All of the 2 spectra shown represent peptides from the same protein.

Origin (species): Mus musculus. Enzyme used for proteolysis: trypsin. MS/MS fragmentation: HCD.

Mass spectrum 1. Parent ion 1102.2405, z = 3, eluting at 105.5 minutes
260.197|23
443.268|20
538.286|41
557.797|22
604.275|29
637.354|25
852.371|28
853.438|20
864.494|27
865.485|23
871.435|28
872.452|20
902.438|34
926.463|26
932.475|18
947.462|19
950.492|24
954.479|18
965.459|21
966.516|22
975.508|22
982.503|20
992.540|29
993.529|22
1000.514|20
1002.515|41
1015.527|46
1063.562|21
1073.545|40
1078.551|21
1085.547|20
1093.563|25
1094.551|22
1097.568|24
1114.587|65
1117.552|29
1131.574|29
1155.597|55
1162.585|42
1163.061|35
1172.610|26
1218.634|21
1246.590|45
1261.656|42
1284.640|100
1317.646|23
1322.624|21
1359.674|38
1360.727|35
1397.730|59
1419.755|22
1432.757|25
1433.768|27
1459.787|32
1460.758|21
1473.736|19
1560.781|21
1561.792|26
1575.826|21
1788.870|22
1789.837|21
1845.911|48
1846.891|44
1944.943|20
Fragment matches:
260.197	y2 +IK
538.286	y4 +DY
637.354	y5 +V
864.494	y7 +NL
992.540	y8 +Q
1155.597	y9 +Y
1284.640	y10 +E
1397.730	y11 +I
1560.781	y12 +Y
1788.870	y15 +GGN
1845.911	y16 +G
1944.943	y17 +V
902.438	b8
1015.527	b9 +I
1114.587	b10 +V
557.797	b10(2+)
1261.656	b11 +F
1360.727	b12 +V
1459.787	b13 +V
954.479	b18(2+)
975.508	y8-NH3
1097.568	b10-NH3
1002.515	b19-NH3(2+)
1561.792	y12 M+1
Leading candidate: NKSPFQEAIVFVVGGGNYIEYQNLVDYIK
Estimated probability: 0.90

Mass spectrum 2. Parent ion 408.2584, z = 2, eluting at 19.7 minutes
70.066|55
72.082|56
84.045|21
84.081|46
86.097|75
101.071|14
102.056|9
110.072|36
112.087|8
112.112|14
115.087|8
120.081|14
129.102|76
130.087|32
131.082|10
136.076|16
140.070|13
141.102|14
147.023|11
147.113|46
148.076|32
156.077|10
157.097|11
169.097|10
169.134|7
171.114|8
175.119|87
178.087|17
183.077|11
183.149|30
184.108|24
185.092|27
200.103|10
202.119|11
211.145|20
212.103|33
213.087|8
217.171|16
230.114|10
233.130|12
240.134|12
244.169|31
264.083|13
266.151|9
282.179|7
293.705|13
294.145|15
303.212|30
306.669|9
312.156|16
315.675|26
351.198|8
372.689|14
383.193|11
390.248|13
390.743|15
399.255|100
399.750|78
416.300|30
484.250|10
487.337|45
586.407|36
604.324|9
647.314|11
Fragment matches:
175.119	y1 +R
303.212	y2 +K
416.300	y3 +L
487.337	y4 +A
244.169	y4(2+)
586.407	y5 +V
293.705	y5(2+)
230.114	b2 +QT
212.103	b2-H2O
213.087	b2-NH3
312.156	b3-NH3
383.193	b4-NH3
101.071	a1
202.119	a2
399.255	prec-H2O(2+)
399.750	prec-NH3(2+)
171.114	int VA
72.082	imm(V)
84.045	imm(Q-NH3)
84.081	imm(K-NH3)
86.097	imm(L/I)
112.087	imm(R-NH3)
Leading candidate: QTVALKR
Estimated probability: 0.99

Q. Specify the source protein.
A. Sec1 family domain-containing protein 1 (Scfd1, Q8BRF7).

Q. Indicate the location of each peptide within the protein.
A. QTVALKR (16-22), NKSPFQEAIVFVVGGGNYIEYQNLVDYIK (581-609).

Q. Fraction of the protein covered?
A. Coverage = 36/639 residues = 6%.